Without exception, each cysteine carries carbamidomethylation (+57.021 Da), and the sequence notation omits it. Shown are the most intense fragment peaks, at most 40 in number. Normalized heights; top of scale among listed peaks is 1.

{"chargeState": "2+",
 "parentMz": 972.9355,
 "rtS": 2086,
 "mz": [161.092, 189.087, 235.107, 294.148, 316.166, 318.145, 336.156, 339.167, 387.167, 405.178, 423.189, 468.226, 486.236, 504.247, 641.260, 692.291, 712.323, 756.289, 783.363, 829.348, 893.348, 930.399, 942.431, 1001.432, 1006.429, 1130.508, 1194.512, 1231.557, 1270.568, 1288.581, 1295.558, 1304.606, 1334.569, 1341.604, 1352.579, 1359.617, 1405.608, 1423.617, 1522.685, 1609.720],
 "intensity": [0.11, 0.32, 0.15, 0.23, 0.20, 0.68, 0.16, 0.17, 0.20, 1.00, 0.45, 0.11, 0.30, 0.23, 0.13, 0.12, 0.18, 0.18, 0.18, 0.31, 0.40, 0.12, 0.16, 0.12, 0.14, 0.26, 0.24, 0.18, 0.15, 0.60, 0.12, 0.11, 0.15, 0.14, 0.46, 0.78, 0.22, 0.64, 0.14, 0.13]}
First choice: no peptide assigned

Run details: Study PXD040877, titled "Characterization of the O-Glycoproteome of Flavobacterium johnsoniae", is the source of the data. The sample was obtained from Flavobacterium johnsoniae UW101. Conditions of this sample: strain: UW101; extract: SDS-PAGE gel bands, trypsin digest. The digestion used trypsin. Acquisition instrument: Orbitrap Fusion Lumos.